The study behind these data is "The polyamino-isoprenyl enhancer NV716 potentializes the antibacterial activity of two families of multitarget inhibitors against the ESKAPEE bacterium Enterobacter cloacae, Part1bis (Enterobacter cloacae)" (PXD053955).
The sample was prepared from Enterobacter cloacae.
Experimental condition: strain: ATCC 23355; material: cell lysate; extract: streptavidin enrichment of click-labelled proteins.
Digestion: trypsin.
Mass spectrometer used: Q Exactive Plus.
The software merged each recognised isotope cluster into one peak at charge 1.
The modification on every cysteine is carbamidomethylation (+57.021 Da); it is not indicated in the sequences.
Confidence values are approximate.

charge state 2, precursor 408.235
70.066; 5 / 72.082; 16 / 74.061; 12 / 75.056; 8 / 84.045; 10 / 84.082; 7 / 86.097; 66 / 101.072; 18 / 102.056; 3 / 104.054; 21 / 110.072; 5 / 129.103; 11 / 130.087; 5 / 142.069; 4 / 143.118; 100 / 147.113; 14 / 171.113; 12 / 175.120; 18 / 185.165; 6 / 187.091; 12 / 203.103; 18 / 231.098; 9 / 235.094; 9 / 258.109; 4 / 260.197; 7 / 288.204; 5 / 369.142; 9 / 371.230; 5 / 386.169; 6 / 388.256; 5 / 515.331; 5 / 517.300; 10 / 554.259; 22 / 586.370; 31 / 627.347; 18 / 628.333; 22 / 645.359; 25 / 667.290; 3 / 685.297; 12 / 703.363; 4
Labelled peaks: E-H2O immonium (84.045), K-NH3 immonium (84.082), L/I immonium (86.097), Q immonium (101.072), E immonium (102.056), y1-H2O (129.103), y1-NH3 (130.087), a2 (143.118), y1 (147.113), b2 (171.113), internal QE (258.109), y2 (260.197), y3-NH3 (371.230), internal QEQ (386.169), y3 (388.256), y4 (517.300), y5-H2O (627.347), y5-NH3 (628.333), y5 (645.359)
Sequence: GIQEQLK
Certainty: 0.90
Could also be: none
Mods: none
Elemental formula: C35H62N10O12
Theoretical neutral mass: 814.4549 Da
Intensity explained: 60%
Precursor neutral mass: 814.455 Da